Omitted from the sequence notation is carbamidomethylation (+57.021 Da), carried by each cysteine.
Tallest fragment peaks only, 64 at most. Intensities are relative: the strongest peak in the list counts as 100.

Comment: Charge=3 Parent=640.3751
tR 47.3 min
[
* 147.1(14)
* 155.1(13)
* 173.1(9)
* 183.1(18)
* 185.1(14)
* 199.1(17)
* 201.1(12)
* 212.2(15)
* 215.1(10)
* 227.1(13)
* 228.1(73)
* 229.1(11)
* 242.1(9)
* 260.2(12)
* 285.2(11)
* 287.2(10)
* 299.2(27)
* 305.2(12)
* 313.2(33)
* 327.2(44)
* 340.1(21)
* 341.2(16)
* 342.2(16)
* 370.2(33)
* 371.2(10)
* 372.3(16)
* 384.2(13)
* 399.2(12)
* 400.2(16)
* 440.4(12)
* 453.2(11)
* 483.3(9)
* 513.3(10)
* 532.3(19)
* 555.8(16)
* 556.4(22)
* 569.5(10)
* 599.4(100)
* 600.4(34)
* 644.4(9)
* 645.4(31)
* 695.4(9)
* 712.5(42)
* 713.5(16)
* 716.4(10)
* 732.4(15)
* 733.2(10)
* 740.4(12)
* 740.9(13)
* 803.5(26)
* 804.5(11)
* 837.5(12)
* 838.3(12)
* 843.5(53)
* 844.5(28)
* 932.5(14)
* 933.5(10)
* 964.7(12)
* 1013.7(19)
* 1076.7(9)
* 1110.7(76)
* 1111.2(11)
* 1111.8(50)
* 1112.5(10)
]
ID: GAVVIGPNTPGIMIPELIK (0.99)
Mods: none; Theoretical neutral mass: 1918.0962 Da; Precursor mass error: +3.8 ppm; Intensity explained: 43%; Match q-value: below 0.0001; Protein: Succinate--CoA ligase [ADP-forming] subunit alpha (sucD, A9A4P2); Protein positions: 128-146; Organism: Nitrosopumilus maritimus; Measured neutral mass: 1918.103 Da
Annotated peaks:
m/z 147.1: y(1)+
m/z 228.1: b(3)+
m/z 260.2: y(2)+
m/z 327.2: b(4)+
m/z 440.4: b(5)+
m/z 555.8: y(10)++
m/z 599.4: y(5)+
m/z 600.4: y(5)+ iso1
m/z 712.5: y(6)+
m/z 713.5: y(6)+ iso1
m/z 740.4: y(14)++
m/z 843.5: y(7)+
m/z 844.5: y(7)+ iso1
m/z 1013.7: y(9)+
m/z 1076.7: b(12)+
m/z 1110.7: y(10)+

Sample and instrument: The biological source of the sample is Nitrosopumilus maritimus SCM1. The peptides come from proteins digested with trypsin. The spectra were recorded on Orbitrap Fusion. Low-resolution MS/MS; allow 0.5 m/z on fragment masses.